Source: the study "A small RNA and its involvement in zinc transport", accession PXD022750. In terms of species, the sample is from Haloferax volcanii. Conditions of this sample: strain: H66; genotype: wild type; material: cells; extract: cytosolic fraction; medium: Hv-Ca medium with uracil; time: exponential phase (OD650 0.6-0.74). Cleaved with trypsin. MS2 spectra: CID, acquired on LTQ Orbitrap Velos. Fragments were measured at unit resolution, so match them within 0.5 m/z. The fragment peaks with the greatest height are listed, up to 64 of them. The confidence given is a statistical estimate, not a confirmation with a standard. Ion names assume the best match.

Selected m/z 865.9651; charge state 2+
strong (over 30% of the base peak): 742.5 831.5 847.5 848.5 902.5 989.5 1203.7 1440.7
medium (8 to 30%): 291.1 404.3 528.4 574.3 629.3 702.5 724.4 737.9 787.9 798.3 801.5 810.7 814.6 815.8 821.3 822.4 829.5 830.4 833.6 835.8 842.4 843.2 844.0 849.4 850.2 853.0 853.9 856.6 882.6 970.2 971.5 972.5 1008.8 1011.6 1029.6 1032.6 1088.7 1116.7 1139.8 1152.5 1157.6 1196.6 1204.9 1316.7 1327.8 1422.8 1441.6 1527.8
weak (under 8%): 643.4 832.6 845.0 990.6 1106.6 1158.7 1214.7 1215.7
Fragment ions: y3 (291.1), y4 (404.3), b5 (528.4), y6 (574.3), b6 (643.4), y7 (702.5), b7-H2O (724.4), b7 (742.5), a8 (801.5), b8 (829.5), y8 (831.5), y8 isotope (832.6), b9-H2O (882.6), y9 (902.5), y10-H2O (971.5), y10-H2O isotope (972.5), y10 (989.5), y10 isotope (990.6), b10-H2O (1011.6), b10 (1029.6), y11 (1088.7), b11 (1157.6), b11 isotope (1158.7), b12-H2O (1196.6), y12 (1203.7), y12 isotope (1204.9), b12 (1214.7), y13 (1316.7), b13 (1327.8), b14-H2O (1422.8), b14 (1440.7), b14 isotope (1441.6), b15 (1527.8)
Interpretation: ATEIIDVSAEQGLLSGK
Assignment confidence: secure
PTMs: none
Elemental formula: C74H127N19O28
Theoretical neutral mass: 1729.9098 Da
Precursor error: +3.4 ppm
Source protein: Transcription initiation factor IIB (tfb5, D4GYB5)
Taxon: Haloferax volcanii
Neutral mass: 1729.916 Da
Order not shown by the fragments: A1-I4, G16-K17